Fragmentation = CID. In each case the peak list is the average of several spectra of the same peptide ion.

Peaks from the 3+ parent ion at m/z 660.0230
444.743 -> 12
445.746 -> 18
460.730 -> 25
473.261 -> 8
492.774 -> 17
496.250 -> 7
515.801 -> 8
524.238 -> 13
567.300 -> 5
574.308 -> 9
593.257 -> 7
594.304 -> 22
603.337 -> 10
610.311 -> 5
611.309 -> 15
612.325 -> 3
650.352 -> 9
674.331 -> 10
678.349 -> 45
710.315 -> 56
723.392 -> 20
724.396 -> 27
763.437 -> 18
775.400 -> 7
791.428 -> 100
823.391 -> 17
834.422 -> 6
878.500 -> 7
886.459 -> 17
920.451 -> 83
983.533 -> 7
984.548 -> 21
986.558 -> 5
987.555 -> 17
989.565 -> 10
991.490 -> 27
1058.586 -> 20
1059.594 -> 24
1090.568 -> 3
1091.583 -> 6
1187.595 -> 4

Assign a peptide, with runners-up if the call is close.
  ILHEQGIPVAPLWDSFR (0.99)

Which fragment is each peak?
444.743 = b8++; 460.730 = y7++; 496.250 = y8++; 524.238 = y4; 594.304 = y10++; 650.352 = a6; 678.349 = b6; 710.315 = y5; 763.437 = a7; 791.428 = b7; 823.391 = y6; 920.451 = y7; 987.555 = b9; 991.490 = y8; 1058.586 = b10; 1059.594 = b10 iso1; 1090.568 = y9; 1187.595 = y10

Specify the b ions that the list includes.
b6, b7, b8, b9 and b10.